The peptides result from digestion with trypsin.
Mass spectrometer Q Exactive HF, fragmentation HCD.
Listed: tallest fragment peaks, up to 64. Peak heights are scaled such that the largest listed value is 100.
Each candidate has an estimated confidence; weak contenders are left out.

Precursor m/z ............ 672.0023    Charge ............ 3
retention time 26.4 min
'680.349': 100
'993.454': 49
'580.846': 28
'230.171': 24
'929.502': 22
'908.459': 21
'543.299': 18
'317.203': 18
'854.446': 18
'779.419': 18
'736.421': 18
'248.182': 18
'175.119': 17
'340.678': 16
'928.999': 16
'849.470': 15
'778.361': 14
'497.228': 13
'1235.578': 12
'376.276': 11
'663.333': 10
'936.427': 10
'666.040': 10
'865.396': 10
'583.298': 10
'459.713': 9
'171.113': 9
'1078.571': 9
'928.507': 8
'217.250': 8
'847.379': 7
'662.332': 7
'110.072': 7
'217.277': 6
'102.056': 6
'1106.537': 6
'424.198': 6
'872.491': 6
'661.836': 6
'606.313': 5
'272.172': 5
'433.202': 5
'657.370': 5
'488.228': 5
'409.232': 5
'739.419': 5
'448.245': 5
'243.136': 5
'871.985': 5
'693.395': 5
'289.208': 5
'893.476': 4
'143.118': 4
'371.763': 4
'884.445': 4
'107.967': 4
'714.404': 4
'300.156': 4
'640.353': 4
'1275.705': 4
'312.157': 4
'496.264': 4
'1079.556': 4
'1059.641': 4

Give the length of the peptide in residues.
The peptide has 18 residues.

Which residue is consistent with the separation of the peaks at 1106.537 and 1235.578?
Observed difference: 129.041. Matching residue: glutamate (E). Residue mass: 129.043.

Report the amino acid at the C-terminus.
Arginine, symbol R.

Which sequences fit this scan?
- [+229.1629]-SMGTGDSAGLEVPSSPHR: 0.99

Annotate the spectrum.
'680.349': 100 y6
'993.454': 49 b9
'580.846': 28 none
'230.171': 24 tag ion
'929.502': 22 none
'908.459': 21 y8
'543.299': 18 none
'317.203': 18 b1
'854.446': 18 none
'779.419': 18 y7
'736.421': 18 none
'248.182': 18 none
'175.119': 17 y1
'340.678': 16 y6++
'928.999': 16 none
'849.470': 15 none
'778.361': 14 b6
'497.228': 13 none
'1235.578': 12 b11
'376.276': 11 none
'663.333': 10 b5
'936.427': 10 b8
'666.040': 10 none
'865.396': 10 b7
'583.298': 10 y5
'459.713': 9 none
'171.113': 9 int. GL
'1078.571': 9 y10
'928.507': 8 none
'217.250': 8 none
'847.379': 7 b7-H2O
'662.332': 7 y6-H2O
'110.072': 7 imm. H
'217.277': 6 none
'102.056': 6 imm. E
'1106.537': 6 b10
'424.198': 6 none
'872.491': 6 none
'661.836': 6 none
'606.313': 5 b4
'272.172': 5 none
'433.202': 5 none
'657.370': 5 none
'488.228': 5 none
'409.232': 5 y3
'739.419': 5 none
'448.245': 5 b2
'243.136': 5 int. LE
'871.985': 5 none
'693.395': 5 none
'289.208': 5 a1
'893.476': 4 none
'143.118': 4 int. GL-CO
'371.763': 4 none
'884.445': 4 none
'107.967': 4 none
'714.404': 4 none
'300.156': 4 int. GLE
'640.353': 4 none
'1275.705': 4 none
'312.157': 4 none
'496.264': 4 y4
'1079.556': 4 none
'1059.641': 4 none
Probable co-eluting peptide: [+229.1629]-SPEPVDTTSEIK[+229.1629]PR, charge 3, m/z 672.05; its peaks: y2 272.17, b3 543.30, b4 640.35, b5 739.42, b6 854.45, y7 1059.64